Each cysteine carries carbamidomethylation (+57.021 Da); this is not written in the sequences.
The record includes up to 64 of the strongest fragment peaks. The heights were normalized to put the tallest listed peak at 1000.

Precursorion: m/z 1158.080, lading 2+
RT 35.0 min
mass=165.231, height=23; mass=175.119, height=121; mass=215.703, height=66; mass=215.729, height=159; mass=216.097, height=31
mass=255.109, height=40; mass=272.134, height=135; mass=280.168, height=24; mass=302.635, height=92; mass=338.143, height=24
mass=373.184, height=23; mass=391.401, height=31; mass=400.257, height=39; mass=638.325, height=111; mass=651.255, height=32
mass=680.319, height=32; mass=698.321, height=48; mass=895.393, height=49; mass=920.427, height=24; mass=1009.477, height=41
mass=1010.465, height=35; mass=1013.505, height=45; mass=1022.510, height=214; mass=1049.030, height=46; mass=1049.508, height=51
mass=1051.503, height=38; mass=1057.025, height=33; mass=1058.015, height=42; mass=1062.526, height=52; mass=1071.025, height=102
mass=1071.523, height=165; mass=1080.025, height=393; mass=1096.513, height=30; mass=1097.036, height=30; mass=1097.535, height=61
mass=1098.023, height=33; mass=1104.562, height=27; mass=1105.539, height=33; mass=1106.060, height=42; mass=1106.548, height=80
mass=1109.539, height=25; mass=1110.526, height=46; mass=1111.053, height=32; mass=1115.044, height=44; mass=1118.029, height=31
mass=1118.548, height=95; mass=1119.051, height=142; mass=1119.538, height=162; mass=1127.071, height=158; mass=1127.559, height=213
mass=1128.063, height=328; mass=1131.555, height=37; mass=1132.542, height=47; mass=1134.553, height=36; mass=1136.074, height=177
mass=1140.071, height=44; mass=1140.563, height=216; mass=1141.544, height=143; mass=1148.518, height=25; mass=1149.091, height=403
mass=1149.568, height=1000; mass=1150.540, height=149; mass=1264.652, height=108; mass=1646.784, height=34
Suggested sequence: RDFFNTNRPISISEFTNTR (90%)
Modified residues: none
Molecular formula: C101H155N31O32
Calculated monoisotopic mass: 2314.1454 Da
Cleavages seen: 7 of 18
Protein: Calpain (EmuJ_000719700, A0A068YBR8)
Location: 494-512
Precursor neutral mass: 2314.145 Da
Stretches of unproven order: F3-N5, T6-N7, P9-E14, F15-T18
Fragment ions: 175.119 y1 +R, 638.325 y5, 1264.652 y11, 1022.510 y17(2+), 1080.025 y18(2+) +D, 272.134 b2 +RD, 680.319 b5 +FFN, 895.393 b7 +TN, 1051.503 b8 +R, 1071.025 b18(2+), 373.184 y3-NH3, 1013.505 y17-H2O(2+), 1071.523 y18-NH3(2+), 255.109 b2-NH3, 1149.568 prec-NH3(2+), 216.097 int NT

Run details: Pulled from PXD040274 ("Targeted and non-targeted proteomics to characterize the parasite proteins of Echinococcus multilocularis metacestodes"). The material is from Echinococcus multilocularis. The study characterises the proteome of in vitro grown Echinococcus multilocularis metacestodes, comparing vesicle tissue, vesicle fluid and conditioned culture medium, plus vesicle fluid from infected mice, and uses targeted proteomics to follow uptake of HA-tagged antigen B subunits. The sample: material: metacestode vesicle tissue; method: nanoLC C18, Q Exactive, data-dependent label-free. The proteins had been digested by trypsin. Fragment ions were generated by HCD.